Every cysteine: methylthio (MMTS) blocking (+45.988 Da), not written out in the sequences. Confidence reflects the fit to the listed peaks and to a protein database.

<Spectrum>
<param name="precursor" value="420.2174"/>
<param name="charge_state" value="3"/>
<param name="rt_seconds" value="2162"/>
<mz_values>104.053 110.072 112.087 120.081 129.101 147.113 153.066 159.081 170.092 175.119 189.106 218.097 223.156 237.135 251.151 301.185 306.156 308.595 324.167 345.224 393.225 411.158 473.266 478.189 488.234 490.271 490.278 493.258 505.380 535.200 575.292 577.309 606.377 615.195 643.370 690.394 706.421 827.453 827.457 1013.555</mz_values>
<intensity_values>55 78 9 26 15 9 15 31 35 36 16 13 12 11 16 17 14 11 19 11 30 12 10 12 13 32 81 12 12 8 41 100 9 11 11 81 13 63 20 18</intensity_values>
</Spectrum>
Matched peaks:
175.119  y1
393.225  y3
490.278  y4
577.309  y5
690.394  y6
827.453  y7
1013.555  y9
218.097  a2
223.156  internal HL-28
237.135  internal VH
251.151  internal HL
306.156  internal SVH-18
324.167  internal SVH
104.053  immonium M
110.072  immonium H
112.087  immonium R-17
120.081  immonium F
Rank 1: NMSVHLSPAFR
Certainty: high
PTMs: none
Molecular formula: C55H87N17O15S
Mass error: +1.2 ppm
Bond coverage: 7 of 10
From protein: Small ribosomal subunit protein uS17 (rps11, A0AAD8FSZ4)
Measured neutral mass: 1257.630 Da
Stretches of unproven order: N1-M2, S3-V4, A9-F10

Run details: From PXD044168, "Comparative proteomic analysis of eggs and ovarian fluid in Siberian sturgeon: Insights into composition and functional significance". The sample analysed here came from Acipenser baerii. Comparative proteomic study of eggs and ovarian fluid collected from the same five hormonally stimulated Siberian sturgeon females in the spawning season. The aim was to characterise the protein composition of both materials and identify differentially abundant proteins and their functions. For digestion, trypsin was used. Acquired on Orbitrap Exploris 480.